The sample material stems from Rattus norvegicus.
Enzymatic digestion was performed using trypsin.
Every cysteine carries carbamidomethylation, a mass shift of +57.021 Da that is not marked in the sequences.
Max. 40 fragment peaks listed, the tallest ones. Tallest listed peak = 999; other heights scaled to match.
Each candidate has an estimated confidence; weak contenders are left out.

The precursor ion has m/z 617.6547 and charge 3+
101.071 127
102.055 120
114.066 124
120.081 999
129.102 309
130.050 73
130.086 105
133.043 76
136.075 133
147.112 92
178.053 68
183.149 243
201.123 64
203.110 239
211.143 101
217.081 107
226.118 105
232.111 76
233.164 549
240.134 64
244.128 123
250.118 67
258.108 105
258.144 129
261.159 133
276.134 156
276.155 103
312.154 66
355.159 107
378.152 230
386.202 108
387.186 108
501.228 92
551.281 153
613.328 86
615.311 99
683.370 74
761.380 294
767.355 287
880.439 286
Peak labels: 120.08 is imm F, 233.16 is a2, 129.10 is y1-H2O, 761.38 is b6, 767.36 is y6, 880.44 is y7, 183.15 is int PI-CO, 276.13 is int FQ, 551.28 is y4, 261.16 is b2, 258.14 is y2-H2O, 101.07 is imm Q, 244.13 is b4-NH3++, 102.06 is imm E, 387.19 is y3-NH3, 386.20 is y3-H2O, 355.16 is int EQP, 217.08 is int SE, 258.11 is int EQ, 226.12 is int QP, 130.09 is y1-NH3, 276.16 is y2, 211.14 is int PI, 615.31 is b5-H2O, 501.23 is int DKEQ, 147.11 is y1, 201.12 is int LS
Candidate: FIDKEQPILSEFQEK
Assignment confidence: firm, 99%
Modified residues: none
Calculated monoisotopic mass: 1849.9462 Da
Explained intensity: 79%
Order not shown by the fragments: F1-I2, D3-Q6, P7-I8, S10-E11, F12-Q13